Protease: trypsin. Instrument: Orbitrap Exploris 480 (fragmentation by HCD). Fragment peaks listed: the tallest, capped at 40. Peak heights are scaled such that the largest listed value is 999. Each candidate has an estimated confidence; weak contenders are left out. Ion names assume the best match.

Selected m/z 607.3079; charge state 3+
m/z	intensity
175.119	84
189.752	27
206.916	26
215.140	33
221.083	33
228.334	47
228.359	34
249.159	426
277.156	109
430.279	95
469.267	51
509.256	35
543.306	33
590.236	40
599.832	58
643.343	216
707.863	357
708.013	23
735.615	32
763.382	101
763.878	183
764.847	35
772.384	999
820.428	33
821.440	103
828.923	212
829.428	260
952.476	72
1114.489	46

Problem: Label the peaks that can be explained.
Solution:
175.12 → y1
430.28 → y4
469.27 → y8(2+)
599.83 → y10(2+)
643.34 → y11(2+)
707.86 → y12(2+)
772.38 → y13(2+)
828.92 → y14(2+)
277.16 → b2
821.44 → y7-NH3
763.38 → y13-H2O(2+)
763.88 → y13-NH3(2+)
820.43 → y14-NH3(2+)
249.16 → a2
829.43 → y14(2+)+i

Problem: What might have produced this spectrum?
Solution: YLEESNFVHRDLAAR
P(correct): 99%
Alternative assignments: nothing close

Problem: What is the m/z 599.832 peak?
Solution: That peak, m/z 599.832, is y10(2+): the last 10 residues (NFVHRDLAAR), charge 2+.